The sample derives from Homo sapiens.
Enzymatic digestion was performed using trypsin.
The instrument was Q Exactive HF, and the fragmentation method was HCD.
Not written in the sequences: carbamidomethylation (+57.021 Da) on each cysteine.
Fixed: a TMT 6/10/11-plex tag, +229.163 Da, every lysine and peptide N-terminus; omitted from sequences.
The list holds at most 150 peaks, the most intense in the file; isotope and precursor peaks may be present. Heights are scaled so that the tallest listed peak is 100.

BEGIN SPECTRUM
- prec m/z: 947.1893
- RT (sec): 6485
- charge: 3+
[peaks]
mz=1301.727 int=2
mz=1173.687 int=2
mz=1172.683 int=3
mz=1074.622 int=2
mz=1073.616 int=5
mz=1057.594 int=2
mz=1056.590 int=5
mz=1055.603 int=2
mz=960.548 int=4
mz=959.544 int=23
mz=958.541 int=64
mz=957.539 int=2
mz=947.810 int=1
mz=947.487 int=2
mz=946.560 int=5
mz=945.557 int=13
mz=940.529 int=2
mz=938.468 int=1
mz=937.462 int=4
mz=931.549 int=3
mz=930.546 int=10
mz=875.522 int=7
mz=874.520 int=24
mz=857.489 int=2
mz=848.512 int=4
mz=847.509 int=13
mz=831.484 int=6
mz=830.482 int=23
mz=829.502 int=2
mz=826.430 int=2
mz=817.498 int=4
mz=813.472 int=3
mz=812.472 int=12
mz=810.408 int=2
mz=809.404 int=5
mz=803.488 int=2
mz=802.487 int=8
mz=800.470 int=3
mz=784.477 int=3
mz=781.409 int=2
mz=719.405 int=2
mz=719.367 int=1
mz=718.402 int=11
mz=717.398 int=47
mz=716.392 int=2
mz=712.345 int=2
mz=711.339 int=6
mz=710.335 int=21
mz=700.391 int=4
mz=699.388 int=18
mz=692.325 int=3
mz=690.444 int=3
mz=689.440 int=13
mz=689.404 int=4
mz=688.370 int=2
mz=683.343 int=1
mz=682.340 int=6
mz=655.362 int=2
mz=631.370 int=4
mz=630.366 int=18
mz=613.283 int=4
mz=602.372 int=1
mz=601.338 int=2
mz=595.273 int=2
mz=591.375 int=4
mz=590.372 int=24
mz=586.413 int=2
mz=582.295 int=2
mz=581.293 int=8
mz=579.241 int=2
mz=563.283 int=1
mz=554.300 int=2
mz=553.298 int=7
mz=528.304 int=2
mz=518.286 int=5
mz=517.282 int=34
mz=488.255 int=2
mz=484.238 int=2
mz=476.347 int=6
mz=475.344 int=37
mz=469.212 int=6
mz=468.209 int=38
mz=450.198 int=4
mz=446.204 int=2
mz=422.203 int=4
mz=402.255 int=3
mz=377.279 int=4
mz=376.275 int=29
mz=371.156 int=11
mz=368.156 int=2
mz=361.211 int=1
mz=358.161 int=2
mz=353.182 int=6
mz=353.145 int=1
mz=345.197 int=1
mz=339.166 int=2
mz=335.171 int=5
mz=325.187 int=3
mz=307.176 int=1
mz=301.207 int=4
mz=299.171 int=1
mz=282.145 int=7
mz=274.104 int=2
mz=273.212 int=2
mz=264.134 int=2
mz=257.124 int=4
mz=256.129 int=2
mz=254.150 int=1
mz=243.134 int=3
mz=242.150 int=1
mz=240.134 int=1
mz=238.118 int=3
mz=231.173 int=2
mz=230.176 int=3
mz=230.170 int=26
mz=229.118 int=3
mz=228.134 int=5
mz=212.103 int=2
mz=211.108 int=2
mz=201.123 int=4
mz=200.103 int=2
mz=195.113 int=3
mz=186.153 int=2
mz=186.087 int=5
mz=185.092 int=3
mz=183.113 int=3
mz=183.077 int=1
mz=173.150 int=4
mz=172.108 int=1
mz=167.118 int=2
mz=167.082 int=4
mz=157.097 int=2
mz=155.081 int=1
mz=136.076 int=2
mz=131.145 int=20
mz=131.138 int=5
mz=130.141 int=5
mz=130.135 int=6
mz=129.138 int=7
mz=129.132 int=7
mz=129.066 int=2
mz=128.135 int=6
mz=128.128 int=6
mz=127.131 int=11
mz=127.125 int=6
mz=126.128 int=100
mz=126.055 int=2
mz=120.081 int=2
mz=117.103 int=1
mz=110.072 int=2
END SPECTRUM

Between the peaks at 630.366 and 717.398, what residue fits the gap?
Taking the difference yields 87.032, in agreement with serine (S), residue mass 87.032.

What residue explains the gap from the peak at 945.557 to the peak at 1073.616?
For a gap of 128.059, the match is glutamine (Q), with residue mass 128.059.

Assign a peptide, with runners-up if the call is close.
ATDLSIQPPSADLEVQAGQVDVK (confidence 99%)

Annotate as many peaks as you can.
126.128 tag reporter | 127.125 tag reporter | 127.131 tag reporter | 128.128 tag reporter | 128.135 tag reporter | 129.066 AG internal | 129.132 tag reporter | 129.138 tag reporter | 130.135 tag reporter | 130.141 tag reporter | 131.138 tag reporter | 131.145 tag reporter | 157.097 PS-CO internal | 167.082 PS-H2O internal | 167.118 PP-CO internal | 172.108 QA-CO internal | 183.113 LS-H2O internal | 185.092 PS internal | 186.087 GQ internal | 195.113 PP internal | 200.103 QA internal | 201.123 LS internal | 228.134 VQ internal | 229.118 DL internal | 230.170 tag ion | 231.173 tag ion M+1 | 238.118 PSA-H2O internal | 242.150 IQ internal | 243.134 LE internal | 256.129 PSA internal | 257.124 QAG internal | 264.134 PPS-H2O internal | 273.212 a1 | 274.104 SAD internal | 282.145 PPS internal | 299.171 VQA internal | 301.207 b1 | 353.182 PPSA internal | 358.161 DLE internal | 371.156 PSAD internal | 376.275 y1 | 377.279 y1 M+1 | 402.255 b2 | 468.209 PPSAD internal | 469.212 PPSAD internal M+1 | 475.344 y2 | 476.347 y2 M+1 | 484.238 PSADL internal | 517.282 b3 | 518.286 b3 M+1 | 528.304 y8-H2O²⁺ | 581.293 PPSADL internal | 582.295 PPSADL internal M+1 | 590.372 y3 | 591.375 y3 M+1 | 602.372 a4 | 613.283 PSADLE internal | 630.366 b4 | 631.370 b4 M+1 | 689.404 a5 | 689.440 y4 | 690.444 y4 M+1 | 699.388 b5-H2O | 700.391 b5-H2O M+1 | 717.398 b5 | 718.402 b5 M+1 | 719.405 b5 M+2 | 800.470 y5-NH3 | 802.487 a6 | 803.488 a6 M+1 | 812.472 b6-H2O | 813.472 b6-H2O M+1 | 817.498 y5 | 830.482 b6 | 831.484 b6 M+1 | 857.489 y6-NH3 | 874.520 y6 | 875.522 y6 M+1 | 930.546 a7 | 931.549 a7 M+1 | 940.529 b7-H2O | 945.557 y7 | 946.560 y7 M+1 | 958.541 b7 | 959.544 b7 M+1 | 960.548 b7 M+2 | 1055.603 b8 | 1056.590 y8-NH3 | 1057.594 y8-NH3 M+1 | 1073.616 y8 | 1074.622 y8 M+1 | 1172.683 y9 | 1173.687 y9 M+1 | 1301.727 y10

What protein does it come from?
Protein AHNAK2 (AHNAK2, Q8IVF2), residues 878 to 900.

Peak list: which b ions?
b1, b2, b3, b4, b5, b6, b7 and b8.